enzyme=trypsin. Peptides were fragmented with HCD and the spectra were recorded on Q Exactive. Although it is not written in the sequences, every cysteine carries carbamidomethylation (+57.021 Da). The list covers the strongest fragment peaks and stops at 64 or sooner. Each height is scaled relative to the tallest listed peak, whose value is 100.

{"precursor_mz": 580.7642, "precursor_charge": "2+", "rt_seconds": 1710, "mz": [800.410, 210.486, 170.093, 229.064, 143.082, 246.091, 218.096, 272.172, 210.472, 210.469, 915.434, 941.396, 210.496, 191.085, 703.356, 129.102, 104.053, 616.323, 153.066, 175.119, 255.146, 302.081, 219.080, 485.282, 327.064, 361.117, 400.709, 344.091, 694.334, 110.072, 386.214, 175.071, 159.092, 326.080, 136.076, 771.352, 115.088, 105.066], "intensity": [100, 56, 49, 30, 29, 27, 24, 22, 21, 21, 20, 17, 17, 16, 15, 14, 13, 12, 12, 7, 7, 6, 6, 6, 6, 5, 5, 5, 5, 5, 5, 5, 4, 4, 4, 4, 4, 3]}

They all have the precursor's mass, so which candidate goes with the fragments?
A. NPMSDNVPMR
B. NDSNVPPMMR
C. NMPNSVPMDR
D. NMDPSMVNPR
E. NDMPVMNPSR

Selected: D, NMDPSMVNPR. Count of matched b and y ions: 2 for A, 1 for B, 3 for C, 11 for D and 5 for E.

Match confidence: 0.99
Assigned peaks:
m/z 104.053: M immonium
m/z 175.119: y1
m/z 191.085: int SM-CO
m/z 218.096: a2
m/z 219.080: int SM
m/z 229.064: b2-NH3
m/z 246.091: b2
m/z 255.146: y2-NH3
m/z 272.172: y2
m/z 344.091: b3-NH3
m/z 361.117: b3
m/z 386.214: y3
m/z 400.709: y7^2
m/z 485.282: y4
m/z 616.323: y5
m/z 703.356: y6
m/z 800.410: y7
m/z 915.434: y8